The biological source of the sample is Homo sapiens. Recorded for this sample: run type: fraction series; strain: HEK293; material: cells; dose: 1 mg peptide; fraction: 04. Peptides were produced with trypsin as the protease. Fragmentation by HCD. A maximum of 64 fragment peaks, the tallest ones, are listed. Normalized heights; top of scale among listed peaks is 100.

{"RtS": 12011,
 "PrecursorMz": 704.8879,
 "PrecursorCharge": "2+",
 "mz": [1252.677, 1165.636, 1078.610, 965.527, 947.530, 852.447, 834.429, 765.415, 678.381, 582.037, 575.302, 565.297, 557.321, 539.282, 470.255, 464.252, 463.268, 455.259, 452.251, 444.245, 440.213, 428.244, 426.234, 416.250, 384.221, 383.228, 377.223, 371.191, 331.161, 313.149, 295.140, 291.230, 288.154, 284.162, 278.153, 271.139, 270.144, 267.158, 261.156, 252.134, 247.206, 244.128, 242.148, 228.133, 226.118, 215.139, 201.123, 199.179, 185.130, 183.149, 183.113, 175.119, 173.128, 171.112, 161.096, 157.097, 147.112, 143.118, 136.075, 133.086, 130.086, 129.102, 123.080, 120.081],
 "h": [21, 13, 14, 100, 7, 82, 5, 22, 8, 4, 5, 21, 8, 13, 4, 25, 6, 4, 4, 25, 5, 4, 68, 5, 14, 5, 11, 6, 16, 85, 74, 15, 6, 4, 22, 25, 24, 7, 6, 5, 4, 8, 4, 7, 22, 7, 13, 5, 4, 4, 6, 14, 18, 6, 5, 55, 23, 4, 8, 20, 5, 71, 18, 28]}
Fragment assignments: y1+ +K at 147.112 | y2+ +M at 278.153 | y3+ +V at 377.223 | y4+ +S at 464.252 | y5+ +T at 565.297 | y6+ +L at 678.381 | y7+ +S at 765.415 | y8+ +S at 852.447 | y9+ +L at 965.527 | y10+ +I at 1078.610 | y11+ +S at 1165.636 | y12+ +S at 1252.677 | b1+ +(carb)-I at 157.097 | b2+ +S at 244.128 | b3+ +S at 331.161 | b4+ +I at 444.245 | b5+ +L at 557.321 | y1-NH3+ at 130.086 | y8-H2O+ at 834.429 | y9-H2O+ at 947.530 | b2-H2O+ at 226.118 | b3-H2O+ at 313.149 | b4-H2O+ at 426.234 | a1+ at 129.102 | a4+ at 416.250 | SI-CO internal at 173.128 | SI-H2O internal at 183.113 | SI internal at 201.123 | LT internal at 215.139 | SSI-H2O internal at 270.144 | SSI internal at 288.154
Plausible peptides:
- (carb)-ISSILSSLTSVMK, 99%
Modifications: carbamylation on the N-terminus
Theoretical neutral mass: 1407.7643 Da
Explained intensity: 71%
Bonds covered: 12 of 12
Protein match: Regulation of nuclear pre-mRNA domain-containing protein 2 (RPRD2, Q5VT52)
Location: 456-468
Protein's organism: Homo sapiens
Precursor neutral mass: 1407.761 Da
Stretches of unproven order: none